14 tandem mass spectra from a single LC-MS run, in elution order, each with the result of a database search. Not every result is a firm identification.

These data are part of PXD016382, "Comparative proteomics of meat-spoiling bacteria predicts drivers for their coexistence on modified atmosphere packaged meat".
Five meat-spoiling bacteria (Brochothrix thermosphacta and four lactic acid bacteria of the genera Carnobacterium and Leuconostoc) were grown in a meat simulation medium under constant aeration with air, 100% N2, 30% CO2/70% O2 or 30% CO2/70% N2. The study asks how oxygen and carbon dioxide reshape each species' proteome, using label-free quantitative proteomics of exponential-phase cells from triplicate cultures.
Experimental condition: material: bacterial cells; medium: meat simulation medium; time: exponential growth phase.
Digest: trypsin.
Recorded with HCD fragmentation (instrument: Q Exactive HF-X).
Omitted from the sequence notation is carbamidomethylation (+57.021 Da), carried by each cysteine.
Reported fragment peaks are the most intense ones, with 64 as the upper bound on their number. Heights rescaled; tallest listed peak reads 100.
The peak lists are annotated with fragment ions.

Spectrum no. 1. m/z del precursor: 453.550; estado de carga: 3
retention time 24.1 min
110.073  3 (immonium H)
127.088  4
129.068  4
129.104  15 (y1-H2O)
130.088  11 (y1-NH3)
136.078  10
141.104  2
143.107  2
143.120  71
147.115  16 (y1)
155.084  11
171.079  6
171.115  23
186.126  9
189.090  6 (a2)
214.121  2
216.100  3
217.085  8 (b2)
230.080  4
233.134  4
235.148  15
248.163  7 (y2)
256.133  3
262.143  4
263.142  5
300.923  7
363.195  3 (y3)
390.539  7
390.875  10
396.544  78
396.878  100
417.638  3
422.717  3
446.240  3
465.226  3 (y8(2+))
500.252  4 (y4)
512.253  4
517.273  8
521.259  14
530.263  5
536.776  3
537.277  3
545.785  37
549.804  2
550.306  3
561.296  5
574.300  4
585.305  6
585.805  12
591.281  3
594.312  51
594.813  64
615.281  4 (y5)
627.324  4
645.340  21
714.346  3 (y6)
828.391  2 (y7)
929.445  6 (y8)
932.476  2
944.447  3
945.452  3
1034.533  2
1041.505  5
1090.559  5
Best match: TDNVTNVDHDTK (very likely)
Bond coverage: 9 of 11

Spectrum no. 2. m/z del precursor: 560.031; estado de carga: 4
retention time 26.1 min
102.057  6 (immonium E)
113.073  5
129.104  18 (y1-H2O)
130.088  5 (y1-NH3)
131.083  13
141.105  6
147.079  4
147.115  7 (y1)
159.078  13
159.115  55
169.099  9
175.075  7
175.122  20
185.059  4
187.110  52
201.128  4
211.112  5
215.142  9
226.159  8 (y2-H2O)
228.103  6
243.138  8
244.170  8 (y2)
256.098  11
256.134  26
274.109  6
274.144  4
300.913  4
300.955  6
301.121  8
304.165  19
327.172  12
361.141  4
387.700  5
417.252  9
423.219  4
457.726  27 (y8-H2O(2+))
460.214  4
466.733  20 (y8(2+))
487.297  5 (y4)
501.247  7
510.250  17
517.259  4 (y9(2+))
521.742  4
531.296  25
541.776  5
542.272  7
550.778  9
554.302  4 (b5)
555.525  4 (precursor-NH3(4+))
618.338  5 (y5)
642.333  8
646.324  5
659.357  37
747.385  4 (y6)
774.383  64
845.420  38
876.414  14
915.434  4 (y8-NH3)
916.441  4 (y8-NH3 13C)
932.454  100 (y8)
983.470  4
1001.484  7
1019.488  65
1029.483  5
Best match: DNPKVPANTHETGQEMDKPK via the M+1 peak (very likely)
Bond coverage: 8 of 19

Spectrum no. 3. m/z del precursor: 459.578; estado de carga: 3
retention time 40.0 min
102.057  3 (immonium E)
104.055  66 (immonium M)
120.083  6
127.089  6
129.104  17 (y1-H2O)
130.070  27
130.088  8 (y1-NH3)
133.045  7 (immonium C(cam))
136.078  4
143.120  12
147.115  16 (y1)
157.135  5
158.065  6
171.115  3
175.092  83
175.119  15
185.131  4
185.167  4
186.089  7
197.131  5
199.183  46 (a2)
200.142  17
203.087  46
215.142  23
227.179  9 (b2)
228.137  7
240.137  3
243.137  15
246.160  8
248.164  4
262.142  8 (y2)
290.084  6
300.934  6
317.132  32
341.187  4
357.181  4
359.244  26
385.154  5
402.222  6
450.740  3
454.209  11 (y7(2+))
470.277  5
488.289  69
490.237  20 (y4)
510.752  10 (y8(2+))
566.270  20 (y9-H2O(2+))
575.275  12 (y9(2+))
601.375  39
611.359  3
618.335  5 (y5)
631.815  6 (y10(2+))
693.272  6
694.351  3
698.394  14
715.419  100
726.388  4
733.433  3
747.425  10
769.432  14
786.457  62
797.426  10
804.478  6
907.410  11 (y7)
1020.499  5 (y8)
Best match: LIELCEKPMDK via the M+1 peak (near certain)
Bond coverage: 8 of 10

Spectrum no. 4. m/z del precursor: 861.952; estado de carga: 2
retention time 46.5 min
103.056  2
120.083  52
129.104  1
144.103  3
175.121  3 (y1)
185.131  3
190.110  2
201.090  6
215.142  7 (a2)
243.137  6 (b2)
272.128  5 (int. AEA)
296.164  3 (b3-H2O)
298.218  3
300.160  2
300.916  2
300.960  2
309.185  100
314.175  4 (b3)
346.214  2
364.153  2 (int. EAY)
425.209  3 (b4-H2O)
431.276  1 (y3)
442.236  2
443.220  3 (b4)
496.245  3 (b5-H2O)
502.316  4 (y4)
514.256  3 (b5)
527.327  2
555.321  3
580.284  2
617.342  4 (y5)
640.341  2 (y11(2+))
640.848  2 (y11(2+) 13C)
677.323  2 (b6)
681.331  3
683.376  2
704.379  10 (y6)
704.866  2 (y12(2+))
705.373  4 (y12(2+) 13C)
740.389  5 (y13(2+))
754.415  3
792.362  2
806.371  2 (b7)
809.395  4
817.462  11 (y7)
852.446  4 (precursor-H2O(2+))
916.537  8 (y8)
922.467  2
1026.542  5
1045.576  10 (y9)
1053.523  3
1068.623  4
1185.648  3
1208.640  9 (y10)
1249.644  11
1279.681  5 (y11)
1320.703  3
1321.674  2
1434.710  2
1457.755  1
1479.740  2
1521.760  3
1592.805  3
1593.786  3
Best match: EIAEAYEVLSDAQKR via the M+1 peak (near certain)
Bond coverage: 12 of 14

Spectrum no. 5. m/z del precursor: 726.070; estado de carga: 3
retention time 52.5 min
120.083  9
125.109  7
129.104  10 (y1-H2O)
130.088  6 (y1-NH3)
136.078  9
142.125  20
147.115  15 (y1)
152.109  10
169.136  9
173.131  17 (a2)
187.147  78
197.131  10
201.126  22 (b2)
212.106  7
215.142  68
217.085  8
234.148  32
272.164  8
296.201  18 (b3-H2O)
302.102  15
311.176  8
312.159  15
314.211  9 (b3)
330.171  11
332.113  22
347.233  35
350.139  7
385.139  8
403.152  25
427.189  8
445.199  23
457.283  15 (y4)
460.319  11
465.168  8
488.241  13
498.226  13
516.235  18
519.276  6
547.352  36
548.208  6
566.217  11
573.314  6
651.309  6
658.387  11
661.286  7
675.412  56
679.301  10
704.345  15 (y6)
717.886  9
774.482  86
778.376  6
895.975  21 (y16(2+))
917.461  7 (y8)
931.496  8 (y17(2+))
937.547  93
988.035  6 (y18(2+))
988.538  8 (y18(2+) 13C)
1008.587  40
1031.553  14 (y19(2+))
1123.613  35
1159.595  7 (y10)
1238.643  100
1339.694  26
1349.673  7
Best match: ISLAPNVHAIELNVSCPNVK via the M+1 peak (very likely)
Bond coverage: 9 of 19

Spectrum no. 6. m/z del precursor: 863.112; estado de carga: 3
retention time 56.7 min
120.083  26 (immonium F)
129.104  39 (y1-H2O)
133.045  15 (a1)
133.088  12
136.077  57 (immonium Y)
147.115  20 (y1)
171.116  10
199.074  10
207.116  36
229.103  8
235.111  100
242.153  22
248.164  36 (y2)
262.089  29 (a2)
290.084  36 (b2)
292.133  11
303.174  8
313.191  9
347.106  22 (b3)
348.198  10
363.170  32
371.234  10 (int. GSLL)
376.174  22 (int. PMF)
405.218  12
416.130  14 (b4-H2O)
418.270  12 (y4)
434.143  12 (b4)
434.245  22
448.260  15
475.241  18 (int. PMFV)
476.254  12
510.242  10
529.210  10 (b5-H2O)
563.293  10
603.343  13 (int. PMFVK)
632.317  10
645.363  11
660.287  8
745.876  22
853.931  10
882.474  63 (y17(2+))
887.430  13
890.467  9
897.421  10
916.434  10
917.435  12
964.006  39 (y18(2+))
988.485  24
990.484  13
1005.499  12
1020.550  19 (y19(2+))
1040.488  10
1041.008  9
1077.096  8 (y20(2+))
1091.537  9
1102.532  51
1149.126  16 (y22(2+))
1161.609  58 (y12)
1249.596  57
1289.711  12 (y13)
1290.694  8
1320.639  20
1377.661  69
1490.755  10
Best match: CEGSLLYPMFVKPANMGSSVGITK via the M+1 peak (very likely)
Bond coverage: 11 of 23

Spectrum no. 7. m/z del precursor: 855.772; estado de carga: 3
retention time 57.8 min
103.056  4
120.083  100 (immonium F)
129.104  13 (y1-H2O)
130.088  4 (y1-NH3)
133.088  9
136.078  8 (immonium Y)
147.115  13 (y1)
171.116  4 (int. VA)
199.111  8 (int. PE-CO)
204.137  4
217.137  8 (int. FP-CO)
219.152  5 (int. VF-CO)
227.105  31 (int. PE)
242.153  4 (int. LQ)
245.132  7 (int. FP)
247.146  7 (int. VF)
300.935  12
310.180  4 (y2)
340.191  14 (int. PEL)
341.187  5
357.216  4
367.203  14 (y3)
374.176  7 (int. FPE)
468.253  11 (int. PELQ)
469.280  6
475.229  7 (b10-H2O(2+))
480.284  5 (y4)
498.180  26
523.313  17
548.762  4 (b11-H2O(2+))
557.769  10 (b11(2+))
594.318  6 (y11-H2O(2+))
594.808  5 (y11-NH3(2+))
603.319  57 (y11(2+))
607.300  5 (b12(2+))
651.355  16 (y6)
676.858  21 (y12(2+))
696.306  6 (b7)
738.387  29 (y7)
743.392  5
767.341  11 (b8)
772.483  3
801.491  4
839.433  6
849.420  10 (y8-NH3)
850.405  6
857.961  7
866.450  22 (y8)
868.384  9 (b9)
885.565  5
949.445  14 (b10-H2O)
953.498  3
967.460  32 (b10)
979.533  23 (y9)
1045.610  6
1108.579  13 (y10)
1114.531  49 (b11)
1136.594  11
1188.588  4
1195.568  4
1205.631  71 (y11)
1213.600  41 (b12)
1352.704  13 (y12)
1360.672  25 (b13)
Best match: DSEVAGHATVFVFPELQSGNIGYK (near certain)
Bond coverage: 16 of 23

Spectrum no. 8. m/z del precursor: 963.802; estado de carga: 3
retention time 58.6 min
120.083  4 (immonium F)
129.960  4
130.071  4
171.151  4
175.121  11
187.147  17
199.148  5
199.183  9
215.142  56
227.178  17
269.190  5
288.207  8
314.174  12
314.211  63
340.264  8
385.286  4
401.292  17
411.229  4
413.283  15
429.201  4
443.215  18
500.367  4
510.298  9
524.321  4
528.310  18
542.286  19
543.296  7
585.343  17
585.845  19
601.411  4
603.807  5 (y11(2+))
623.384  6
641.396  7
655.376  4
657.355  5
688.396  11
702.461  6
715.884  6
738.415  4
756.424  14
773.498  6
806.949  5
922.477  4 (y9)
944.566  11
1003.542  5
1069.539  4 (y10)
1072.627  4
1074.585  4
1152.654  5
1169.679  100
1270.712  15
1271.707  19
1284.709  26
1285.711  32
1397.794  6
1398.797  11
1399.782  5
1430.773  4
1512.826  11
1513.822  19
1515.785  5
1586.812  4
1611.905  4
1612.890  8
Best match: GFGFIEREN[Deamidated]GDDVFVHFSAIQGDGFK (long shot)

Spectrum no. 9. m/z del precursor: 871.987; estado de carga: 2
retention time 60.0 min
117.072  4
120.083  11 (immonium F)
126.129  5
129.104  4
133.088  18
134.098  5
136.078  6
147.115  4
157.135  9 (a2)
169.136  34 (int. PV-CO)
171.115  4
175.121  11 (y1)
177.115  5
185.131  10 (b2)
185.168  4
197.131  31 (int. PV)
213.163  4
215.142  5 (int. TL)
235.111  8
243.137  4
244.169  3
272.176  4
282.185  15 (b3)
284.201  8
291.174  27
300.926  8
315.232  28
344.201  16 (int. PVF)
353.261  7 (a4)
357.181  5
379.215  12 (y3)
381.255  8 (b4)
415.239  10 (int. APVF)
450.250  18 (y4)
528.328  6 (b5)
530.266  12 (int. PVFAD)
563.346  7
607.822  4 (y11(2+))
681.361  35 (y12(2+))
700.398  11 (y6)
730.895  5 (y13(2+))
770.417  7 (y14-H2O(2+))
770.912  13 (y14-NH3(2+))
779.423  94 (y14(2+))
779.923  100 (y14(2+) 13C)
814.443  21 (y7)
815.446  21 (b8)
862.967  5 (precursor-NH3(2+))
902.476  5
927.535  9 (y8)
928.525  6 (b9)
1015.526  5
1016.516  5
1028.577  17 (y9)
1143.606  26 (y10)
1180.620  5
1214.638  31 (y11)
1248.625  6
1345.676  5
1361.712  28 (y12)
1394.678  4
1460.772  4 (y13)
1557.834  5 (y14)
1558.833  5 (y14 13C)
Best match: LAPVFADTLNHLAGFR via the M+1 peak (near certain)
Bond coverage: 12 of 15

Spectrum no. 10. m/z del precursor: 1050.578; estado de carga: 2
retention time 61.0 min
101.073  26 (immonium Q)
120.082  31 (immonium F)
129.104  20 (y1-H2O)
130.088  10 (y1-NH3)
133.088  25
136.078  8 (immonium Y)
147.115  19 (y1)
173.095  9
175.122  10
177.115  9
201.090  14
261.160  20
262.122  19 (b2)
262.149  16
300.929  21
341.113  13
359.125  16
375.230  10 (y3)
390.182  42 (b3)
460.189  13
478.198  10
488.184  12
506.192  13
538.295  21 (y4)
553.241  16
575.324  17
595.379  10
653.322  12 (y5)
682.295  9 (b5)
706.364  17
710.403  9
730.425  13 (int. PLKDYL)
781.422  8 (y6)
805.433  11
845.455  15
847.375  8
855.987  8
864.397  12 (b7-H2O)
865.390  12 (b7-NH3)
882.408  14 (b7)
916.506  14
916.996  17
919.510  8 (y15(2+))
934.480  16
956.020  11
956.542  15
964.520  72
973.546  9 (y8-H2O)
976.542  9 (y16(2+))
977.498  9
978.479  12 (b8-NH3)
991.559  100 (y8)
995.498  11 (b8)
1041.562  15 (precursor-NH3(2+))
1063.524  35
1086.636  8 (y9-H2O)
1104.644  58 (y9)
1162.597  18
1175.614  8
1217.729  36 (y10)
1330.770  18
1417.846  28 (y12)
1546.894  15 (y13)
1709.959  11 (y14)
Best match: FNQYESLILPLKDYLDK via the M+1 peak (near certain)
Bond coverage: 13 of 16

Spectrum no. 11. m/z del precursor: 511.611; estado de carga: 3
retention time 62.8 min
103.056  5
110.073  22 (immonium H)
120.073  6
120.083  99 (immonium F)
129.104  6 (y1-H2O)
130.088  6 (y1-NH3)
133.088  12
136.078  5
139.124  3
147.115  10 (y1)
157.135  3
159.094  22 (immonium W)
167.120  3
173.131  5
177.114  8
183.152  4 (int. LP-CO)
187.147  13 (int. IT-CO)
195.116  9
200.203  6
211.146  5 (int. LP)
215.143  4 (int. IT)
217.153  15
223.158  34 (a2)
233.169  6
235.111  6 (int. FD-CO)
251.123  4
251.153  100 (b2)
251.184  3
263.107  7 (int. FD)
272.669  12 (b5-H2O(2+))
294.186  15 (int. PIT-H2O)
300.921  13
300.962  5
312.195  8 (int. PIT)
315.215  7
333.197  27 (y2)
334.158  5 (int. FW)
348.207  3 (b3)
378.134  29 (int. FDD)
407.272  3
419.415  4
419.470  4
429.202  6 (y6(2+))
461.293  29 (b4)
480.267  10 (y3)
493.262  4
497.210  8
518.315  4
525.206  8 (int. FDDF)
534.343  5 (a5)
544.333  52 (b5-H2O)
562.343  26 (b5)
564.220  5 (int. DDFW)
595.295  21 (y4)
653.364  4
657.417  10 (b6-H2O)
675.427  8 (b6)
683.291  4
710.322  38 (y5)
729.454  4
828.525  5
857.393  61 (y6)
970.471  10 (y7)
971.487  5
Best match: HLPITIFDDFWK via the M+1 peak (near certain)
Bond coverage: 10 of 11

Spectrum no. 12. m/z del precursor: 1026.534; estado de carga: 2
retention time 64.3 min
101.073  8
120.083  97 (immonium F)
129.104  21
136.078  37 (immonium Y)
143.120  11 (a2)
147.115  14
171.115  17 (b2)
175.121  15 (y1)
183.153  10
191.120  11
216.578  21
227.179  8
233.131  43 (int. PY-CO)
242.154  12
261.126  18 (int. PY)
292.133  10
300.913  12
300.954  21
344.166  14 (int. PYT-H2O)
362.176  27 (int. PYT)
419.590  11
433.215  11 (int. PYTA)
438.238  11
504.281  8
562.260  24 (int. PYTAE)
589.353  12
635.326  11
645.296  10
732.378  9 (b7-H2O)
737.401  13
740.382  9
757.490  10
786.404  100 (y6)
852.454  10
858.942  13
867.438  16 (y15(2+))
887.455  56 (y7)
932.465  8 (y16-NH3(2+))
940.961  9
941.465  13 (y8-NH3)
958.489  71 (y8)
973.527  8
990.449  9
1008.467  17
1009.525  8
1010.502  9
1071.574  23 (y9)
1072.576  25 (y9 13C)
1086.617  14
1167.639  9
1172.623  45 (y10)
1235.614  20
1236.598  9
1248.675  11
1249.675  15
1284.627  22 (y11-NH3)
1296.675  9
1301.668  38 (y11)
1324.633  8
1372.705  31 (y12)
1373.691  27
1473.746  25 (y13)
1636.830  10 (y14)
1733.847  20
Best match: GIFPYTAETLATPGYFFR via the M+1 peak (near certain)
Bond coverage: 12 of 17

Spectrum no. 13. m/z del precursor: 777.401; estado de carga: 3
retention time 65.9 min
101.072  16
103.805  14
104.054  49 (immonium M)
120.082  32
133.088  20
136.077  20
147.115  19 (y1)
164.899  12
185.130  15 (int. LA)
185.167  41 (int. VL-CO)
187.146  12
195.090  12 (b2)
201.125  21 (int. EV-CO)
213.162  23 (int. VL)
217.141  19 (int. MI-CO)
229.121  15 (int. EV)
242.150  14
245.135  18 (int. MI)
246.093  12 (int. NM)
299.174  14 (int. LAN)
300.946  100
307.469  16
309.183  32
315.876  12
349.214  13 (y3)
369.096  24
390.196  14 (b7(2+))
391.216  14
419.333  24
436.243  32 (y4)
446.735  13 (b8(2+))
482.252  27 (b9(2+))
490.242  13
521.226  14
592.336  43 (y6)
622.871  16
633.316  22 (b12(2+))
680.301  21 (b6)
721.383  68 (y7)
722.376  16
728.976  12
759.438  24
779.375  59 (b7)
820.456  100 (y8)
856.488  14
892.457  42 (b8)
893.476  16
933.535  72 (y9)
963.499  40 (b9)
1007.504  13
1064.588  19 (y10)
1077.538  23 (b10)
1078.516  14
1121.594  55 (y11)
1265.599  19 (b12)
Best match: GHNLEEVLANMGMIVEGVSTTK via the M+1 peak (near certain)
Bond coverage: 15 of 21

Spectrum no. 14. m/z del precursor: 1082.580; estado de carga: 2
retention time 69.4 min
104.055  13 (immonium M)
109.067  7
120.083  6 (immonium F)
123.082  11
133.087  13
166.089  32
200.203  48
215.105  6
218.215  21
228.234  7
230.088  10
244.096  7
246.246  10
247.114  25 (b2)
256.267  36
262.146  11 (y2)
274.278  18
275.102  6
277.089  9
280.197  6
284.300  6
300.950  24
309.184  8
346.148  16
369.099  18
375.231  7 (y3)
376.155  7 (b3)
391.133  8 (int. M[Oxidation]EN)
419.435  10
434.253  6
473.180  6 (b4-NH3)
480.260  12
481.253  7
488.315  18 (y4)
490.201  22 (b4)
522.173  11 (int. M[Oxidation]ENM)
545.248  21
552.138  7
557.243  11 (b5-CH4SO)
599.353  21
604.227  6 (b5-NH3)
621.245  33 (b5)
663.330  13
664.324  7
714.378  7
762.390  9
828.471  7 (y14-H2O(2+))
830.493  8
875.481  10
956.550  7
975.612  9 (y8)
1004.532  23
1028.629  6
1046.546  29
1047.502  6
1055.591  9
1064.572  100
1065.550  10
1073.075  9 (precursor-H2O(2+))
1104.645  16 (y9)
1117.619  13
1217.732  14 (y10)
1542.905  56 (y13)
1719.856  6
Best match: VM[Oxidation]ENMPDIIEFIQVLIDK via the M+1 peak (very likely)
Bond coverage: 10 of 17